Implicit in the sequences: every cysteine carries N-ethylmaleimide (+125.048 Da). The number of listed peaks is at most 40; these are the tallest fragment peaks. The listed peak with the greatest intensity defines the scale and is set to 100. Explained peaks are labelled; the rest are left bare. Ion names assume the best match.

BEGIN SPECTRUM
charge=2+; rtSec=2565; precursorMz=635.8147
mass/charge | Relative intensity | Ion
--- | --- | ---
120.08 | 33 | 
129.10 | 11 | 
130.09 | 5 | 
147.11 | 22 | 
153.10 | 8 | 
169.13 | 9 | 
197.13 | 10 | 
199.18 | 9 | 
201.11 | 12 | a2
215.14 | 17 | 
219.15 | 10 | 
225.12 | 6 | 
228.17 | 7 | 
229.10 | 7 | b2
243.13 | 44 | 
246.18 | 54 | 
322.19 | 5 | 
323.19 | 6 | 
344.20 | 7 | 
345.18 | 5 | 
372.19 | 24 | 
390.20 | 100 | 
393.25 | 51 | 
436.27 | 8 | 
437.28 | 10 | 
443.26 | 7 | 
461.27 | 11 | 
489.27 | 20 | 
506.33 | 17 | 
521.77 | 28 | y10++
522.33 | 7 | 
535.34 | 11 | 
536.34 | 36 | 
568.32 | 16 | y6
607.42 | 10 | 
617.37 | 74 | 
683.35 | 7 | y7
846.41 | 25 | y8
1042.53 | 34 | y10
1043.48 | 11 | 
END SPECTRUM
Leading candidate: PMPVYDGPPAAR
Confidence: good
Theoretical neutral mass: 1269.6176 Da
Error: -2.2 ppm
Explained intensity: 16%
Bonds covered: 4 of 11
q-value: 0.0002
Precursor neutral mass: 1269.615 Da

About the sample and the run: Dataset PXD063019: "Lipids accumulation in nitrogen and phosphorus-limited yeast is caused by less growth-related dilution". Species listed for the study: Yarrowia lipolytica and Rhodotorula toruloides. Cleaved with trypsin. Fragmentation technique: HCD.